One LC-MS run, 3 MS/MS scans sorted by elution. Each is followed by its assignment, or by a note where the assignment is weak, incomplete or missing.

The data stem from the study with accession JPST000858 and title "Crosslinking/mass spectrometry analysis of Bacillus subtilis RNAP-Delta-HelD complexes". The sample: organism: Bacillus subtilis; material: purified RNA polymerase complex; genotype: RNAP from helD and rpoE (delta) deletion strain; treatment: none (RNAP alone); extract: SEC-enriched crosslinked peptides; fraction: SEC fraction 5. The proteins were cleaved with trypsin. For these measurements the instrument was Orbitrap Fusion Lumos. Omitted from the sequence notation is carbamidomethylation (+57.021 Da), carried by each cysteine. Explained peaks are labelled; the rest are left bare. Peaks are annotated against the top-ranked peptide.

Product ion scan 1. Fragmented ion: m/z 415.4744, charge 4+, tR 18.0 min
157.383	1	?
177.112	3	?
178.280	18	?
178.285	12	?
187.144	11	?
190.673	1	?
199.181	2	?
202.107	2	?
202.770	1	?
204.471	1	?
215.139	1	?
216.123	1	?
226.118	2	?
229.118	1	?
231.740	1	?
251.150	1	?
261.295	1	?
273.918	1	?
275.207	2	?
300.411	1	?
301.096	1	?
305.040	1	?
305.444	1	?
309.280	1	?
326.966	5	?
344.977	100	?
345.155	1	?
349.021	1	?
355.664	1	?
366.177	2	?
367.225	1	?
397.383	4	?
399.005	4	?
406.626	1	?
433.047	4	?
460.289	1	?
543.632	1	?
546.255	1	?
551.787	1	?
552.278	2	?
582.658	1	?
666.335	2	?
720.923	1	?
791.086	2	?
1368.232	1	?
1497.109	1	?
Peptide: not identified

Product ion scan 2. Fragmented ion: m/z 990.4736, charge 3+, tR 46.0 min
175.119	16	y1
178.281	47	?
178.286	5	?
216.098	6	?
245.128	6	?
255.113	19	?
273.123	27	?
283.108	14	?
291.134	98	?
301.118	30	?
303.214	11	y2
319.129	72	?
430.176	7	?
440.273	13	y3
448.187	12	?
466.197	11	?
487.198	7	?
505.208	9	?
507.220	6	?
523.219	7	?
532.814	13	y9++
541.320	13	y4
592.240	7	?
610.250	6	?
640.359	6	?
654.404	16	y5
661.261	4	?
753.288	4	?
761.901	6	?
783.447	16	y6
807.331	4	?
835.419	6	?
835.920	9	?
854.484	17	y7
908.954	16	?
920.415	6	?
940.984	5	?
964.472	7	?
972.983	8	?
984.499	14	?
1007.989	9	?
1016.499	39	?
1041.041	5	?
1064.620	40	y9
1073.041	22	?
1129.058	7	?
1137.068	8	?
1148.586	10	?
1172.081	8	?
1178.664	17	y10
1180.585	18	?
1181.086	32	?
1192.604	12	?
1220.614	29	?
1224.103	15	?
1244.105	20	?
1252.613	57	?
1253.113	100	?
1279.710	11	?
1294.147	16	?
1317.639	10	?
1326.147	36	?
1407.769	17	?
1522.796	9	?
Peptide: EFFESSQLSQFM[Oxidation]DQANPLAELTHKR [90%]
Theoretical neutral mass: 2968.4025 Da
Matched intensity: 15%
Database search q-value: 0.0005

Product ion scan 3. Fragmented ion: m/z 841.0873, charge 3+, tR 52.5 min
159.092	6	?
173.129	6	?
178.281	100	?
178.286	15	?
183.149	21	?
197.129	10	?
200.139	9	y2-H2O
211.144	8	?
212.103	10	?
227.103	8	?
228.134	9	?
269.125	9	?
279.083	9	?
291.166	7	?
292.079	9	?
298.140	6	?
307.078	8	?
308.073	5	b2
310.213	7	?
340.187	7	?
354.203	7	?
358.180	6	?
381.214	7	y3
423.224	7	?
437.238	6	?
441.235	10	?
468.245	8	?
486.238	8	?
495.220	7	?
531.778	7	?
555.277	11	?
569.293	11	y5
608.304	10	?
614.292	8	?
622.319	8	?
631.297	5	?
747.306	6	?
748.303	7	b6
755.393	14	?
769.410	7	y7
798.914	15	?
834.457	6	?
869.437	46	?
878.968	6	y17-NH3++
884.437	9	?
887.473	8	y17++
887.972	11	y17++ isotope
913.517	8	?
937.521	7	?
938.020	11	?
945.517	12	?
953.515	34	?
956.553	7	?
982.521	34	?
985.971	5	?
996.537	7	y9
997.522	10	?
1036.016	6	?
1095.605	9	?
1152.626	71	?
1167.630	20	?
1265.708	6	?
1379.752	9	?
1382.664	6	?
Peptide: M[Oxidation]CPIETPEGPNIGLINSLSTYAK [90%]
Theoretical neutral mass: 2520.2240 Da
Matched intensity: 10%
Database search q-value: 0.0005